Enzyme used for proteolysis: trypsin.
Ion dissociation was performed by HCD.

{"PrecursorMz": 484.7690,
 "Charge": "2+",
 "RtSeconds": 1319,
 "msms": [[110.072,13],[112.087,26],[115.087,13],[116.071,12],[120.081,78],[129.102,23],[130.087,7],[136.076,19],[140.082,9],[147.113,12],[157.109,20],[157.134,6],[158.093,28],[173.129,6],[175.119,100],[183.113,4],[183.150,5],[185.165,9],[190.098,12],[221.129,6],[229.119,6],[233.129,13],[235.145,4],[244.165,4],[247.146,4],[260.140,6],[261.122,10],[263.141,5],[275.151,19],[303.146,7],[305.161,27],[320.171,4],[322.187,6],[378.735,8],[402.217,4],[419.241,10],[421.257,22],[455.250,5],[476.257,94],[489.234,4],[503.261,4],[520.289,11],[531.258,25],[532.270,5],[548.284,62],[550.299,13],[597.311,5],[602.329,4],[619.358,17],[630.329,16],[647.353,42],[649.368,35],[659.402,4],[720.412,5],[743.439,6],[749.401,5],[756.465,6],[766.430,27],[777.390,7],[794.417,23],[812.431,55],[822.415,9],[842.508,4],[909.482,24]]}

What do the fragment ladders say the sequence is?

The precursor sits at m/z 484.7690 with charge 2+, so the neutral mass is 967.523 Da.

y ions, from the C-terminus, starting at water plus a proton (19.018):
y1 175.119: +156.101 = R
y2 322.187: +147.068 = F
y3 421.257: +99.070 = V
y4 550.299: +129.042 = E
y5 649.368: +99.069 = V
y6 812.431: +163.063 = Y
Remainder from the last y ion to MH+: 156.10 = R

The b-ion series, read from the N-terminus, with a start of 1.007 (one proton):
b2 320.171: +319.164 = a mass that would fit R + Y
b3 419.241: +99.070 = V
b4 548.284: +129.043 = E
b5 647.353: +99.069 = V
b6 794.417: +147.064 = F
Whole peptide (MH+, less water) minus the last b ion: 156.10 = R

Sequence matched: RYVEVFR (theoretical mass 967.524 Da).

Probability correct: 0.99
Annotation:
  175.119 y(1)
  476.257 p-NH3^2
  120.081 immonium F
  548.284 b(4)
  812.431 y(6)
  647.353 b(5)
  649.368 y(5)
  158.093 y(1)-NH3
  305.161 y(2)-NH3
  766.430 a(6)
  112.087 immonium R-NH3
  531.258 b(4)-NH3
  794.417 b(6)
  421.257 y(3)
  157.109 y(1)-H2O
  136.076 immonium Y
  619.358 a(5)
  630.329 b(5)-NH3
  550.299 y(4)
  520.289 a(4)
  419.241 b(3)
  303.146 b(2)-NH3
  777.390 b(6)-NH3
  229.119 VE internal
  322.187 y(2)
  263.141 YV internal
  235.145 YV-CO internal
  320.171 b(2)
  402.217 b(3)-NH3
  247.146 VF internal